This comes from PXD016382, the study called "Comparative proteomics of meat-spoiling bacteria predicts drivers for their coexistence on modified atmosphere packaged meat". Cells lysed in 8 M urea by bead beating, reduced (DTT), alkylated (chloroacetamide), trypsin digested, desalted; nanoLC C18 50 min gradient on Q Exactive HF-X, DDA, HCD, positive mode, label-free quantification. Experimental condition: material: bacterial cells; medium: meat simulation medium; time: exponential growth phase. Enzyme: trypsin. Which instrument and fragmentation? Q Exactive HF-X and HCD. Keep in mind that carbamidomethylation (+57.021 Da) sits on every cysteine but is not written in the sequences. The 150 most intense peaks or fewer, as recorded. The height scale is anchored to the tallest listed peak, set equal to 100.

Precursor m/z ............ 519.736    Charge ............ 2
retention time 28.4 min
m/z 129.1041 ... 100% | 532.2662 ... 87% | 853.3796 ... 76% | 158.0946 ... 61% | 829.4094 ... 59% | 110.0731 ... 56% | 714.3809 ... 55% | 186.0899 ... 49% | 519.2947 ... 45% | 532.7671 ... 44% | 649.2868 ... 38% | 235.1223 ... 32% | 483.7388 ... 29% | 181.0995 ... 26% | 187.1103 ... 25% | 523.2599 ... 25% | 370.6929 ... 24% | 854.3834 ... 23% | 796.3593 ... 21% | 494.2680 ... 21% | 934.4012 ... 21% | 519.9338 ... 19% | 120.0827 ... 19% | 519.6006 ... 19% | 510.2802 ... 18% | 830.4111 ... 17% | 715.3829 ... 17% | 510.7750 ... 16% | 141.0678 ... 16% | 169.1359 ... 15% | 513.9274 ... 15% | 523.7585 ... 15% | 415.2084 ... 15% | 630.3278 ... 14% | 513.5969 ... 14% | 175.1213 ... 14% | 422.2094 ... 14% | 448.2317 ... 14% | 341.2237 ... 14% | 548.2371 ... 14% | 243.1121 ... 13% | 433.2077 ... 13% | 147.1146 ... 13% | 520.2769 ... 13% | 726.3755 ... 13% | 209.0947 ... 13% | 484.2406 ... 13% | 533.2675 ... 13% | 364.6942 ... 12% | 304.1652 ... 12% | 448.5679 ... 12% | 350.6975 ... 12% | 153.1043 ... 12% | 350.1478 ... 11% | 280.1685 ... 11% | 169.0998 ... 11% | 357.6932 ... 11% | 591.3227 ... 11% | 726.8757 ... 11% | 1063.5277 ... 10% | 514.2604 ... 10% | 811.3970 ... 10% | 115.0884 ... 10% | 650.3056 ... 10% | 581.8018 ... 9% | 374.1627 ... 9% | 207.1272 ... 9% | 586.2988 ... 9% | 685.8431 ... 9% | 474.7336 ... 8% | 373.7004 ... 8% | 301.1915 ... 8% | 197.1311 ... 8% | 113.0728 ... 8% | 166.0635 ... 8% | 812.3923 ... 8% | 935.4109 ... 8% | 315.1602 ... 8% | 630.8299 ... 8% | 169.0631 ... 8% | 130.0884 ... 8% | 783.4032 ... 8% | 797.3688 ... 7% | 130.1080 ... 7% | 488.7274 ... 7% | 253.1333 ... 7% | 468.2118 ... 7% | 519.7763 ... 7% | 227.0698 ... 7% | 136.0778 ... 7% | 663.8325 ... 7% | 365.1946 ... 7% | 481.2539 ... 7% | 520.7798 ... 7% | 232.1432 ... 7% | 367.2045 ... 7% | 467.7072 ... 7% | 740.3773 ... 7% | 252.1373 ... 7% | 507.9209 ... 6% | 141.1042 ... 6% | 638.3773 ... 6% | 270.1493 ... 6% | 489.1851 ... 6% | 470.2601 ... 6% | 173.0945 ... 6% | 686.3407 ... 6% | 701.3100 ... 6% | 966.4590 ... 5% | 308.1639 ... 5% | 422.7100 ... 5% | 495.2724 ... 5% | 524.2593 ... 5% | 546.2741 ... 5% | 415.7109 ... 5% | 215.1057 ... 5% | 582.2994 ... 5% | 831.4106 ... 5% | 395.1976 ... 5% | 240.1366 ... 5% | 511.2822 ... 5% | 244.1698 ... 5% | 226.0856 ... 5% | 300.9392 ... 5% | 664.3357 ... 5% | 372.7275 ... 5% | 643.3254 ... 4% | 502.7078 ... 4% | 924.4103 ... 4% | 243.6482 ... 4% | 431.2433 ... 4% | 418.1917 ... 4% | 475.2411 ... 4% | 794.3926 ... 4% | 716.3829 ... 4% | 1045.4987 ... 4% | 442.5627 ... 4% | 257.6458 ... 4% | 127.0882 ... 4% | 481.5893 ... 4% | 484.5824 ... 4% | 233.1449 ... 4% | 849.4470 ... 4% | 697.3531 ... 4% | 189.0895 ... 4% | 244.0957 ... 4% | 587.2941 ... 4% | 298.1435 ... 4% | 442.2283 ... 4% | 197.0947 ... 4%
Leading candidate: NAGFTDEER (prob. 99%)
Mods: none
Elemental formula: C42H63N13O18
Theoretical neutral mass: 1037.4414 Da
Matched intensity: 19%
Bond coverage: 8 of 8
Protein match: Exodeoxyribonuclease III (RAK27_11395, A0AAW9K0J6)
Residues: 163-171
Measured neutral mass: 1037.457 Da
Order taken from the database: none
Explained peaks: 120.0827: imm. F | 158.0946: a2 | 169.0631: b2-NH3 | 175.1213: y1 | 186.0899: b2 | 226.0856: b3-NH3 | 243.1121: b3 | 304.1652: y2 | 418.1917: y7-H2O++ | 433.2077: y3 | 548.2371: y4 | 649.2868: y5 | 796.3593: y6 | 797.3688: y6 isotope | 853.3796: y7 | 854.3834: y7 isotope | 924.4103: y8